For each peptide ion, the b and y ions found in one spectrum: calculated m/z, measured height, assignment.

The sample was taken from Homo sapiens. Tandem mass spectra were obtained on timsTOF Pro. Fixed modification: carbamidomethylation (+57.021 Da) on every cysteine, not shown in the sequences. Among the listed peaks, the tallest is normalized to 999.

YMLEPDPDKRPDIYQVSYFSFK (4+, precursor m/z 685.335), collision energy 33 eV
294.181 974 y2
295.111 656 b2
503.256 770 y8++
528.282 865 y4
537.238 363 b4
641.329 541 y10++
691.345 649 y5
749.317 420 b6
778.377 948 y6
867.414 388 b14++
877.445 725 y7
995.507 643 y16++
1005.504 433 y8
1053.021 554 y17++
1101.547 802 y18++
1106.025 267 b18++
1166.068 999 y19++
1245.593 229 b10
1281.651 223 y10

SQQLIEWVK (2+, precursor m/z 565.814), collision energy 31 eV
432.261 379 y3
561.303 605 y4
570.325 999 b5
674.387 696 y5
787.471 538 y6
915.530 386 y7

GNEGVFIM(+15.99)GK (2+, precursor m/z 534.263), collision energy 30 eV
351.170 769 y3
457.204 849 b5
604.273 999 b6
611.322 699 y5
767.412 548 y7
864.392 822 b8